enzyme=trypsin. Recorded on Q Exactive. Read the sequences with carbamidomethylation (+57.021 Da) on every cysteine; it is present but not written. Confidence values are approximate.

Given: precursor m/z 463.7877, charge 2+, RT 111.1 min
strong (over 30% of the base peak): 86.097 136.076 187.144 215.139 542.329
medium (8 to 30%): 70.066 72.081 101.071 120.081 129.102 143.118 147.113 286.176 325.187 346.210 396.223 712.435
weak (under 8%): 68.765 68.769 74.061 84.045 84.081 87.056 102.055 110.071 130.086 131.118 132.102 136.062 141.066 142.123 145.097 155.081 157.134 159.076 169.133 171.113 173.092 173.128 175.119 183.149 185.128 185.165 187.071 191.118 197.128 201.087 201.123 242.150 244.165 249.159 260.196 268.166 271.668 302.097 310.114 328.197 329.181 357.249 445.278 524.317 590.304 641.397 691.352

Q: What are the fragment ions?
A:
- 70.066: imm(P)
- 72.081: imm(V)
- 74.061: a1
- 84.045: imm(Q-17)
- 84.081: imm(K-17)
- 86.097: imm(L/I)
- 101.071: imm(Q)
- 129.102: y1-18
- 130.086: y1-17
- 143.118: internal AV-28
- 147.113: y1
- 157.134: internal LA-28
- 171.113: internal AV
- 185.128: internal LA
- 187.144: a2
- 197.128: b2-18
- 201.123: y2-17
- 215.139: b2
- 268.166: b3-18
- 271.668: y5(2+)
- 286.176: b3
- 325.187: internal PVQ
- 328.197: y3-18
- 329.181: y3-17
- 346.210: y3
- 396.223: internal PVQA
- 445.278: y4
- 542.329: y5
- 641.397: y6
- 712.435: y7

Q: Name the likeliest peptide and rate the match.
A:
* TLAVPVQAK (high)

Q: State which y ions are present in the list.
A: y1, y3, y4, y5, y6 and y7.